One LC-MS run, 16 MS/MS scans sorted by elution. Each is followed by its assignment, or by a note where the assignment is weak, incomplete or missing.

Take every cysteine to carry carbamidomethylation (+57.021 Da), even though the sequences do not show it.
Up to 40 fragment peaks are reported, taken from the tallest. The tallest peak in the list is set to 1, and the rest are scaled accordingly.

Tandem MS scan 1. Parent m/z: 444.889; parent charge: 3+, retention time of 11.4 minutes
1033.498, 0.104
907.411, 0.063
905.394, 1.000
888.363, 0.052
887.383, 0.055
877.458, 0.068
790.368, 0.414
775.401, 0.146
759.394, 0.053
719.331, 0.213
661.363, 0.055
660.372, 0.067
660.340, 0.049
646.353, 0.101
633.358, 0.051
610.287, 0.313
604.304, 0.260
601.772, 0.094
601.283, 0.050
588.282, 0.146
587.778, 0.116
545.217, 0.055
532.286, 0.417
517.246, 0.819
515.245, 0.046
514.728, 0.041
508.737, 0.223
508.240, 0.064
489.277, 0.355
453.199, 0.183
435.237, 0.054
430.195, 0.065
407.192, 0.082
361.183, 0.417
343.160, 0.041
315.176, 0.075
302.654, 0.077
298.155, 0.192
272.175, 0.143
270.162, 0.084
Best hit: IWKDADDKGER
Estimated confidence: almost certain
Alternatives: nothing close
Explained peaks: 905.39 = y8 | 517.25 = y9 2+ | 361.18 = y3 | 790.37 = y7 | 489.28 = y4 | 610.29 = y10 2+ | 604.30 = y5 | 508.74 = y9-NH3 2+ | 719.33 = y6 | 453.20 = y8 2+ | 272.18 = a2 | 1033.50 = y9 | 601.77 = y10-NH3 2+ | 407.19 = y10 3+ | 302.65 = y5 2+ | 430.20 = internal KDAD | 508.24 = y9-H2O 2+ | 887.38 = y8-H2O | 888.36 = y8-NH3 | 601.28 = y10-H2O 2+

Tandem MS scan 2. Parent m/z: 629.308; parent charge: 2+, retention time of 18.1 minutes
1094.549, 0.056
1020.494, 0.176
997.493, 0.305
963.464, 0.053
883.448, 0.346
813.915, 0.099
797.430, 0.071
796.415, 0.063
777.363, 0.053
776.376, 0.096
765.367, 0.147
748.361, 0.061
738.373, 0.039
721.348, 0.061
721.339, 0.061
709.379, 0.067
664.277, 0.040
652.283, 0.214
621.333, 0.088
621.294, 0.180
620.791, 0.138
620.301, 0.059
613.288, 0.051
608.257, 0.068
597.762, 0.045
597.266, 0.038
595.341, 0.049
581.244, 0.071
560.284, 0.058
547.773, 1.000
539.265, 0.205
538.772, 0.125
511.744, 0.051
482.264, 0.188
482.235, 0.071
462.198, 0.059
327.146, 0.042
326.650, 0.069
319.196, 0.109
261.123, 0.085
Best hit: YPNSSNIYTAK
Estimated confidence: almost certain
Alternatives: nothing close
Explained peaks: 547.77 = y10 2+ | 883.45 = y8 | 997.49 = y9 | 539.27 = y10-NH3 2+ | 482.26 = y4 | 621.29 = precursor-NH3 2+ iso1 | 620.79 = precursor-NH3 2+ | 538.77 = y10-H2O 2+ | 319.20 = y3 | 261.12 = b2 | 709.38 = y6 | 796.42 = y7 | 462.20 = b4 | 620.30 = precursor-H2O 2+ | 1094.55 = y10 | 613.29 = internal PNSSNI | 595.34 = y5

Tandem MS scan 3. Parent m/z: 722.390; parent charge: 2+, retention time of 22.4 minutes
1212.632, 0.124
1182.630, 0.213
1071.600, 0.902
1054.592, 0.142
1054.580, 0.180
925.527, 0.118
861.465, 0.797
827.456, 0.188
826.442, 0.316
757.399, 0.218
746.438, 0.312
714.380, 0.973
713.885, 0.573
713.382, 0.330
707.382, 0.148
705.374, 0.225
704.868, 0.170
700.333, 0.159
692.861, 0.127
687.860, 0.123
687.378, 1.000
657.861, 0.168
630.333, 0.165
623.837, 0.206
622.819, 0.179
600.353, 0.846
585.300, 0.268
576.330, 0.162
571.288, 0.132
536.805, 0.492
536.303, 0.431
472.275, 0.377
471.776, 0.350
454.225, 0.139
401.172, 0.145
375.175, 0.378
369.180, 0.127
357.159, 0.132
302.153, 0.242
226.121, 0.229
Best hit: MLGAEVRPALSGSR
Estimated confidence: highly likely
Alternatives: nothing close
Explained peaks: 687.38 = y7 | 1071.60 = y10 | 713.89 = precursor-NH3 2+ | 536.81 = y10 2+ iso1 | 536.30 = y10 2+ | 472.28 = y9 2+ iso1 | 471.78 = y9 2+ | 713.38 = precursor-H2O 2+ | 826.44 = y8-NH3 | 302.15 = b3 | 757.40 = b7 | 1182.63 = b12 | 1054.58 = y10-NH3 | 925.53 = y9-NH3

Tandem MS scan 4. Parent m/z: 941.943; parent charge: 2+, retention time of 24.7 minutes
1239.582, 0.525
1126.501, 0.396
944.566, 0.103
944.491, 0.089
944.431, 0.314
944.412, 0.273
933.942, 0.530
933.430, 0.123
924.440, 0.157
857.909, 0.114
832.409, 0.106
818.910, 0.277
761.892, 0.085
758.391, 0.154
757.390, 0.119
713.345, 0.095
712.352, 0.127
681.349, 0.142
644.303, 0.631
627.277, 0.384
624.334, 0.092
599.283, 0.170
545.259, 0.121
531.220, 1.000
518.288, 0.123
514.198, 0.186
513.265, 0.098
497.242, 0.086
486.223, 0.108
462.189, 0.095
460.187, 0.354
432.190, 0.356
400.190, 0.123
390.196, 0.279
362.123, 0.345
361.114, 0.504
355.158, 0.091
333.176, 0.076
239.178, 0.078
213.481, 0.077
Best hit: MDNVAIIDSENYKGDAK
Estimated confidence: almost certain
Alternatives: nothing close
Explained peaks: 531.22 = b5 | 644.30 = b6 | 1239.58 = y11 | 361.11 = b3 | 1126.50 = y10 | 627.28 = b6-NH3 | 432.19 = a4 | 460.19 = b4 | 390.20 = y4 | 818.91 = y15 2+ | 514.20 = b5-NH3 | 924.44 = y8 | 681.35 = y6 | 712.35 = y13 2+ | 518.29 = y5 | 933.43 = precursor-NH3 2+ | 757.39 = b7 | 497.24 = y9-H2O 2+ | 761.89 = y14 2+ | 333.18 = y3

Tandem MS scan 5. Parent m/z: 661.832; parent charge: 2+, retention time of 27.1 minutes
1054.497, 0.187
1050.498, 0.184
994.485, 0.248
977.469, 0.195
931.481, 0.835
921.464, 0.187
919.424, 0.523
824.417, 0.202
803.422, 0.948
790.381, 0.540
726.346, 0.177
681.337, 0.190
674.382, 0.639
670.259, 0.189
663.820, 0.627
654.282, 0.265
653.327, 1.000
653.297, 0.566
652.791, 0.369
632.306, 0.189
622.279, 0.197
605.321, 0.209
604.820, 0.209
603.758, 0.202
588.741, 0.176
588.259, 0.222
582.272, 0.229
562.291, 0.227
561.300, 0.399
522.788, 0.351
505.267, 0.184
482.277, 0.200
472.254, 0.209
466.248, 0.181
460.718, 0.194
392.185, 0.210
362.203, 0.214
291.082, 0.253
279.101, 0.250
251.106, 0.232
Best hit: DYIQEIEERK
Estimated confidence: about even
Alternatives: DYLQEIEERK (about even)
The I/L forms fit the peaks equally well.
Explained peaks under the best match: 653.33 = precursor-NH3 2+ | 803.42 = y6 | 931.48 = y7 | 674.38 = y5 | 561.30 = y4 | 522.79 = y8 2+ | 279.10 = b2 | 251.11 = a2 | 392.19 = b3 | 466.25 = y7 2+

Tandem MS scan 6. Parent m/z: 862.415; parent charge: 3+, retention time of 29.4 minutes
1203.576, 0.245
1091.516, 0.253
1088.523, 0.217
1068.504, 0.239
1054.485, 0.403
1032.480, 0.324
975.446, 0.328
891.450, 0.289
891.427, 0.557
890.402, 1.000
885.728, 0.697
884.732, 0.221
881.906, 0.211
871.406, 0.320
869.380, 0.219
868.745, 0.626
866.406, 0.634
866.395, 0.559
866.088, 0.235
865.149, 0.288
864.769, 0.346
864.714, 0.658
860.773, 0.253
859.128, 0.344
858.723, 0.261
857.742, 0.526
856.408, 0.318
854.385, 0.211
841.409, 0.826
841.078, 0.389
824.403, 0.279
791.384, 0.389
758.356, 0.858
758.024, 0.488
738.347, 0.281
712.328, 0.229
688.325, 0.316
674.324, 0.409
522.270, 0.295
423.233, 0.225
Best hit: DVVHATQAQM(+15.99)LHQFGGENVFQGR
Estimated confidence: about even
Alternatives: nothing close
Explained peaks: 758.36 = y20 3+ iso1 | 841.41 = precursor-CH4SO 3+ iso1 | 758.02 = y20 3+ | 674.32 = b12 2+ | 841.08 = precursor-CH4SO 3+ | 1032.48 = y18 2+ | 856.41 = precursor-H2O 3+ | 688.33 = y12 2+ | 522.27 = b5 | 738.35 = b13 2+

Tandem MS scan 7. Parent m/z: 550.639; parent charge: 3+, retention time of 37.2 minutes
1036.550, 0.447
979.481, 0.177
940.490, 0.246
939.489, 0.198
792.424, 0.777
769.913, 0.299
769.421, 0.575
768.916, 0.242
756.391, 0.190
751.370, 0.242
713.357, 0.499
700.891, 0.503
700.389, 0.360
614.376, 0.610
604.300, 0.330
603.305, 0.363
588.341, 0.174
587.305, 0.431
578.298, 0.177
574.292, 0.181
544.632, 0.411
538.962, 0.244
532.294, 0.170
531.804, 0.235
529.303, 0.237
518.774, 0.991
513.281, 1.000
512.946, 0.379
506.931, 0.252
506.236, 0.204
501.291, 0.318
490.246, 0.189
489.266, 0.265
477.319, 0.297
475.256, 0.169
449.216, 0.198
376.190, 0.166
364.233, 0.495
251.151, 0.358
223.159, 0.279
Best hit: LHLIHPFGFVINDK
Estimated confidence: highly likely
Alternatives: nothing close
Explained peaks: 518.77 = y9 2+ | 792.42 = y7 | 614.38 = b5 | 700.89 = y12 2+ iso1 | 364.23 = b3 | 1036.55 = y9 | 587.31 = y10 2+ | 544.63 = precursor-H2O 3+ | 512.95 = y13 3+ | 700.39 = y12 2+ | 251.15 = b2 | 501.29 = internal HLIH | 477.32 = b4 | 223.16 = a2 | 489.27 = y4 | 768.92 = y13 2+ | 531.80 = b9 2+ | 449.22 = internal PFGF | 939.49 = y8 | 578.30 = y10-H2O 2+ | 588.34 = y5 | 376.19 = y3

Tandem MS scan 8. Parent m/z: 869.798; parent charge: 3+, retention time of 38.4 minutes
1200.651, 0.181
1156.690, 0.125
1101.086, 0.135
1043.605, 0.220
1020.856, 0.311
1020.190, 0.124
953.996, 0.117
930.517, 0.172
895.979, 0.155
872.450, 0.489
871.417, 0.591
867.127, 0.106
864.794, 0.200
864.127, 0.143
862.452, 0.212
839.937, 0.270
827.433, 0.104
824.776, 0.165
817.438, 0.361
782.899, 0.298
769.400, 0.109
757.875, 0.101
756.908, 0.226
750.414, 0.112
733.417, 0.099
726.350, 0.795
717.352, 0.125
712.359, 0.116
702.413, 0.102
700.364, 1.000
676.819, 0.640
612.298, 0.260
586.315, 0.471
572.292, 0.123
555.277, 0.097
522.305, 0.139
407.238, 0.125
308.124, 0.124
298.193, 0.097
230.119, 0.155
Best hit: HAVVKVEDSEEEVILLDAIENKK
Estimated confidence: highly likely
Alternatives: nothing close
Explained peaks: 726.35 = b13 2+ | 676.82 = b12 2+ | 817.44 = y7 | 782.90 = b14 2+ | 612.30 = b11 2+ | 1043.61 = y9 | 930.52 = y8 | 895.98 = b16 2+ | 864.13 = precursor-NH3 3+ | 522.31 = y9 2+ | 1101.09 = y19 2+ | 407.24 = b4 | 717.35 = b13-H2O 2+ | 1156.69 = y10 | 702.41 = y6

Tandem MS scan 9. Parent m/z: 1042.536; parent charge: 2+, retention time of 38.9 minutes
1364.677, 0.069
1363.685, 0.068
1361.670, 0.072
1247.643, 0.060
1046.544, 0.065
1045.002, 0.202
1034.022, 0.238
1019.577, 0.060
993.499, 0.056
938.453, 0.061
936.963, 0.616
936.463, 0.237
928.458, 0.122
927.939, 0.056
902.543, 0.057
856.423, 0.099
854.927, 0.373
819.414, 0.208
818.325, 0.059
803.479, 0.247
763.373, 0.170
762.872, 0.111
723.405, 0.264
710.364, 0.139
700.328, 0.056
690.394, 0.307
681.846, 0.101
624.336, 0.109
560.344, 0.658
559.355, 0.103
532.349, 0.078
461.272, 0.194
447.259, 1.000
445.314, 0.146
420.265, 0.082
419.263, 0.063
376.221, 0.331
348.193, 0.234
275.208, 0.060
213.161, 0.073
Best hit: VIYAIYNDDDVLMNAVKK
Estimated confidence: almost certain
Alternatives: nothing close
Explained peaks: 447.26 = b4 | 560.34 = b5 | 854.93 = y15 2+ | 376.22 = b3 | 690.39 = y6 | 723.41 = b6 | 803.48 = y7 | 1034.02 = precursor-NH3 2+ | 936.46 = y16 2+ | 348.19 = internal IYA | 819.41 = y14 2+ | 461.27 = internal IYAI | 763.37 = y13 2+ iso1 | 445.31 = y4 | 762.87 = y13 2+ | 559.36 = y5 | 532.35 = a5 | 213.16 = b2 | 1361.67 = y12 | 419.26 = a4 | 275.21 = y2 | 1247.64 = y11 | 902.54 = y8 | 927.94 = y16-NH3 2+

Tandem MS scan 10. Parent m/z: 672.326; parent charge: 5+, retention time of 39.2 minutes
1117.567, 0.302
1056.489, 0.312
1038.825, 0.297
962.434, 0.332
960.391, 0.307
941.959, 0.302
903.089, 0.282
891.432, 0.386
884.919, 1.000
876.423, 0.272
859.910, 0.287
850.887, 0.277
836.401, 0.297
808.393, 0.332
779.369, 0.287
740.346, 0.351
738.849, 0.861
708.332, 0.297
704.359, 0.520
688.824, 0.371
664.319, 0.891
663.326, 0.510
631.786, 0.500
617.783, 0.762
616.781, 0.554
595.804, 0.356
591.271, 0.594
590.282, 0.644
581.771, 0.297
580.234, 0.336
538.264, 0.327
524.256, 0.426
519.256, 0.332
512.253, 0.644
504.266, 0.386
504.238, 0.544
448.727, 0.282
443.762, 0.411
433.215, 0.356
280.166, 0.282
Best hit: MIASLHDENNHITIPGFYDKVEELSAEER
Estimated confidence: highly likely
Alternatives: nothing close
Explained peaks: 884.92 = y15 2+ | 738.85 = b13 2+ | 590.28 = y15 3+ | 591.27 = y5 | 504.24 = y4 | 704.36 = y6 | 631.79 = b11 2+ | 580.23 = internal PGFYD | 962.43 = y8 | 708.33 = internal PGFYDK | 836.40 = y14 2+ | 876.42 = y15-NH3 2+

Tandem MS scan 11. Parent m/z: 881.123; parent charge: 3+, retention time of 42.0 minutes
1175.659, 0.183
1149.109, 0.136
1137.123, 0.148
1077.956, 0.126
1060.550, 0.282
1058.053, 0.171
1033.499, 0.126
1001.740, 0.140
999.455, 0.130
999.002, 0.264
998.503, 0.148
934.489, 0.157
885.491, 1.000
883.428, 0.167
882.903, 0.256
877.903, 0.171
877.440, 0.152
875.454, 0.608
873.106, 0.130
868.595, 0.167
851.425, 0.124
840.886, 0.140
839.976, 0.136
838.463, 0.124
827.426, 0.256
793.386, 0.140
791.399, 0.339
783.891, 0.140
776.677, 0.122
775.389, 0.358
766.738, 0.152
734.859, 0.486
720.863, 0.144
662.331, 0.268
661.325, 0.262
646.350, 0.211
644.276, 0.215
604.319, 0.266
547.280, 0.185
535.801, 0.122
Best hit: TNEAIDKNAIHNFIATLEVSDAVR
Estimated confidence: highly likely
Alternatives: nothing close
Explained peaks: 734.86 = b13 2+ | 775.39 = y7 | 791.40 = b14 2+ | 1060.55 = y10 | 999.00 = b18 2+ iso1 | 661.33 = b12 2+ | 646.35 = y6 | 547.28 = y5 | 877.44 = b16 2+ | 998.50 = b18 2+ | 1149.11 = y21 2+

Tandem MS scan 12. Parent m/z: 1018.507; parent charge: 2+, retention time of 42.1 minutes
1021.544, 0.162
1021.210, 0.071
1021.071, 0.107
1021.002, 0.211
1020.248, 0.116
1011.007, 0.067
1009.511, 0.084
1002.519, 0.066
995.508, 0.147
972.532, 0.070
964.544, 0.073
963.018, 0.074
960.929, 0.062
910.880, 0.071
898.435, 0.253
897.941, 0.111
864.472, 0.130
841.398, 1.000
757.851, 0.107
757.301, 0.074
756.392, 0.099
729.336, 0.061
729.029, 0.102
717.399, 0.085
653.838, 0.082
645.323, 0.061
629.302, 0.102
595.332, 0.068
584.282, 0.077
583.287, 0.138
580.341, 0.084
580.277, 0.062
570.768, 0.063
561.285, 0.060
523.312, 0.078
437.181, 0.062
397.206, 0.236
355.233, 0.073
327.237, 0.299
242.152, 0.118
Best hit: GAILPAGHFANWAFWYSK
Estimated confidence: highly likely
Alternatives: nothing close
Explained peaks: 841.40 = y14 2+ | 327.24 = a4 | 397.21 = y3 | 583.29 = y4 | 864.47 = b9 | 242.15 = b3 | 897.94 = y15 2+ | 717.40 = b8 | 580.34 = b7 | 1009.51 = precursor-H2O 2+ | 653.84 = b13 2+ | 355.23 = b4 | 437.18 = internal WYS | 645.32 = b13-NH3 2+

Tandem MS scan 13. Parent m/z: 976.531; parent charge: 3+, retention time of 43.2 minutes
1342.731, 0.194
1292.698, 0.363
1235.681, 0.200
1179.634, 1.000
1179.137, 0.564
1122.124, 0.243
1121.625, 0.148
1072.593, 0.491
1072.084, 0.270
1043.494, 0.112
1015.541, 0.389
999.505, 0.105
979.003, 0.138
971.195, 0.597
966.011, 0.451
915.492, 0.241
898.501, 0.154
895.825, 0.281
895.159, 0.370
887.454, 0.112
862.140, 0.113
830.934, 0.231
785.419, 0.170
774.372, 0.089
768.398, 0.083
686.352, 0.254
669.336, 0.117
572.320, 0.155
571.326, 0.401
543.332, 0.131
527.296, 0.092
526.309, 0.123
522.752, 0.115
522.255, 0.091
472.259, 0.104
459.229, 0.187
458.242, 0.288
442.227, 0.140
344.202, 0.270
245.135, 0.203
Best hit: MLVNIDVLVTGLNNTLDKNTQENLKK
Estimated confidence: highly likely
Alternatives: nothing close
Explained peaks: 1179.63 = y21 2+ iso1 | 1179.14 = y21 2+ | 1072.59 = y19 2+ iso1 | 966.01 = y17 2+ | 571.33 = b5 | 1015.54 = y18 2+ | 895.16 = y24 3+ | 1292.70 = y23 2+ | 458.24 = b4 | 344.20 = b3 | 1072.08 = y19 2+ | 686.35 = b6 | 1122.12 = y20 2+ iso1 | 915.49 = y16 2+ | 245.14 = b2 | 1235.68 = y22 2+ | 785.42 = b7 | 898.50 = b8 | 1121.63 = y20 2+ | 442.23 = internal VNID | 543.33 = a5 | 669.34 = b6-NH3 | 862.14 = y23 3+ | 768.40 = b7-NH3

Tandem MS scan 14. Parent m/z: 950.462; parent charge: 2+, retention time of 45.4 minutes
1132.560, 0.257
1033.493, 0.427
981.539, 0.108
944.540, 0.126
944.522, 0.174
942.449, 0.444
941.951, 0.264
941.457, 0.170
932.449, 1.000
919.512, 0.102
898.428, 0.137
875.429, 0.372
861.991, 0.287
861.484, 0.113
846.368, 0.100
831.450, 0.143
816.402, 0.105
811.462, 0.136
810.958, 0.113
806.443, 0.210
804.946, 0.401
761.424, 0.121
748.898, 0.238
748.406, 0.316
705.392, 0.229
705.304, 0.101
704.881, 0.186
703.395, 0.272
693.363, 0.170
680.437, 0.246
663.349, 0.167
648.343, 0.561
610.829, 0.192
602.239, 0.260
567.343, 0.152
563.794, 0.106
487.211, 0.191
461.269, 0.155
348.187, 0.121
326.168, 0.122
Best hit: DKNEDFMTILSGIMGTK
Estimated confidence: highly likely
Alternatives: nothing close
Explained peaks: 942.45 = precursor-NH3 2+ iso1 | 941.95 = precursor-NH3 2+ | 602.24 = b5 | 806.44 = y8 | 487.21 = b4 | 693.36 = y7 | 941.46 = precursor-H2O 2+ | 919.51 = y9

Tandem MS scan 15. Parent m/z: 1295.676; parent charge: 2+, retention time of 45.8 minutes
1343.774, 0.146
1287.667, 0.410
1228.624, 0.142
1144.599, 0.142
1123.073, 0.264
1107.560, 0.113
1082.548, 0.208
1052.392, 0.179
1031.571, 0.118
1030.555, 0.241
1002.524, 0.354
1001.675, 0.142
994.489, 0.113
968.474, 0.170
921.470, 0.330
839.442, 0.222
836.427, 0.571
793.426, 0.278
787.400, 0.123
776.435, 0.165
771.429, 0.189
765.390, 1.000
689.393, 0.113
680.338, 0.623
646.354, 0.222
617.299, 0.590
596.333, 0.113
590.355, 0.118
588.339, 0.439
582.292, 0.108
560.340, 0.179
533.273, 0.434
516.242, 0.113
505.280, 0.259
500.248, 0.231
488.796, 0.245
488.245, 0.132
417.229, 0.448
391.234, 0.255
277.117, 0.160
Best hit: EFVLVGGTNLNTSGTVTLGIAEGGQR
Estimated confidence: about even
Alternatives: nothing close
Explained peaks: 617.30 = y6 | 588.34 = b5 | 1030.56 = b10 | 560.34 = a5 | 277.12 = b2 | 1144.60 = b11 | 1228.62 = b12-NH3 | 787.40 = y8
Apparently also in the isolation window: GYQALFLQGGASTAFLMAPYNLMK/2 at m/z 1296.65, with 391.23 = y3 | 505.28 = y4 | 533.27 = b5 | 680.34 = b6 | 765.39 = y6 | 793.43 = b7 | 836.43 = y7

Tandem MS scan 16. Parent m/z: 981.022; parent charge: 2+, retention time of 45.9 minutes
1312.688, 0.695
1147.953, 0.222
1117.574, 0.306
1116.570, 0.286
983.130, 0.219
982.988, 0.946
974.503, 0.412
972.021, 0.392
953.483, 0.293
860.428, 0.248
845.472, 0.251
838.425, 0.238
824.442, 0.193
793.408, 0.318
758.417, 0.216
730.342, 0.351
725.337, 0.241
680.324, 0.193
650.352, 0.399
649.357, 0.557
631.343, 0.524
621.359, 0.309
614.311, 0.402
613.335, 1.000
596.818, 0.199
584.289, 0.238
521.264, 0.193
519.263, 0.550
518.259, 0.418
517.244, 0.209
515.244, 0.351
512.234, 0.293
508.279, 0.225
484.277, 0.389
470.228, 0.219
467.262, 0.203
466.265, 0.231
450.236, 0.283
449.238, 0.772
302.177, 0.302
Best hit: TSIFSIPVPSITYNFKF
Estimated confidence: highly likely
Alternatives: nothing close
Explained peaks: 449.24 = b4 | 1312.69 = y11 | 649.36 = b6 | 631.34 = b6-H2O | 518.26 = b5-H2O | 972.02 = precursor-H2O 2+ | 621.36 = a6 | 1117.57 = y9 iso1 | 1116.57 = y9 | 845.47 = b8

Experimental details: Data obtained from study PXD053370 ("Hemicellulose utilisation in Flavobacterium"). Species sampled: Flavobacterium sp. F52. Sample conditions: strain: DSM2064 (UW101); material: whole cells; medium: minimal A medium with glucose. Digested with trypsin. Data were collected on Orbitrap Fusion.